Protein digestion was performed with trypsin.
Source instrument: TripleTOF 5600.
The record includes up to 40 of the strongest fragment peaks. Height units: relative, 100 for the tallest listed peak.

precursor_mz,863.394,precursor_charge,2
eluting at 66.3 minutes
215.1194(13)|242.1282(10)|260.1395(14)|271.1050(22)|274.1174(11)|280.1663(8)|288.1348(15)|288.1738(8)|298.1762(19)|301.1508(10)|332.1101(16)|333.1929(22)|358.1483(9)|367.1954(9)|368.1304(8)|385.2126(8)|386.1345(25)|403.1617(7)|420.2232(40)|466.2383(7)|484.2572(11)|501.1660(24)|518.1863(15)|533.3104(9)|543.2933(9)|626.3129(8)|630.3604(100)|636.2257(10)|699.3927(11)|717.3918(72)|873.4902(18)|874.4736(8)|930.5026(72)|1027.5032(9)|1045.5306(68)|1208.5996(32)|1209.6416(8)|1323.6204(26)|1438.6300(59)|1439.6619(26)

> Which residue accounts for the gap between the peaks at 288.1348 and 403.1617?
Taking the difference yields 115.0269, in agreement with aspartate (D), residue mass 115.0269.

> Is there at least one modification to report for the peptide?
The answer is no.

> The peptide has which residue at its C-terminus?
K = lysine.

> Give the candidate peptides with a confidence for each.
WTDDYDGGVSPLSWK - very strong

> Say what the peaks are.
{"a2": 260.1395, "internal-SW": 274.1174, "internal-SPL-H2O": 280.1663, "b2": 288.1348, "internal-SPL": 298.1762, "internal-GGVS": 301.1508, "internal-TDD": 332.1101, "y2": 333.1929, "b3": 403.1617, "y3": 420.2232, "internal-PLSW": 484.2572, "b4": 518.1863, "y4": 533.3104, "y5": 630.3604, "y6-H2O": 699.3927, "y6": 717.3918, "y8": 873.4902, "y9": 930.5026, "y10": 1045.5306, "y11": 1208.5996, "y12": 1323.6204, "y13": 1438.6300}

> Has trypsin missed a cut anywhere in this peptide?
There are none.